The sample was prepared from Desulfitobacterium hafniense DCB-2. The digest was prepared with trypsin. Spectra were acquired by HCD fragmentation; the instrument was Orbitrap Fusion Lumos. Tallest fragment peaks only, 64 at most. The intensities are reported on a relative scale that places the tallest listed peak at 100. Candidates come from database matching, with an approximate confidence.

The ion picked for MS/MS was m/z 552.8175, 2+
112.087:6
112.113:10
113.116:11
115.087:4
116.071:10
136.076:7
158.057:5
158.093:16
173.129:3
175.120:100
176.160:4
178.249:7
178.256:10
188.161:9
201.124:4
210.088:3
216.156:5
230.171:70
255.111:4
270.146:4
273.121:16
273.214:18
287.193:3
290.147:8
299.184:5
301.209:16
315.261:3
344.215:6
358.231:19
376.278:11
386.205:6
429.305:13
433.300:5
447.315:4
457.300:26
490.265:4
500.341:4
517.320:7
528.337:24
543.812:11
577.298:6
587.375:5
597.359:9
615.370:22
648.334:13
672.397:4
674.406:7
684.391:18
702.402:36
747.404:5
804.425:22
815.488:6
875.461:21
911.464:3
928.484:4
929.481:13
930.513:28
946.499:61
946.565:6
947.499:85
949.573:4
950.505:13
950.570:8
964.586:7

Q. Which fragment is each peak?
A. 175.120: y1; 230.171: whole tag; 702.402: b6; 930.513: b8; 457.300: b3; 528.337: b4; 804.425: y8; 615.370: b5; 358.231: b2; 273.214: a1; 684.391: b6-H2O; 301.209: b1; 158.093: y1-NH3; 273.121: y2-NH3; 429.305: a3; 648.334: y6; 543.812: precursor-H2O++; 597.359: b5-H2O; 290.147: y2; 674.406: a6; 112.087: imm R-NH3; 815.488: b7; 386.205: y3-NH3; 577.298: y5; 587.375: a5; 747.404: y7; 490.265: y4; 201.124: int. SL; 500.341: a4; 173.129: int. SL-CO

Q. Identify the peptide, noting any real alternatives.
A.
1) [+229.1629]-AGVASSLDR (99%)

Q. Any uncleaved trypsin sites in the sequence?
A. No missed cleavages.

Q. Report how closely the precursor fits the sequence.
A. theoretical_mz=552.8142; error=+6.0 ppm.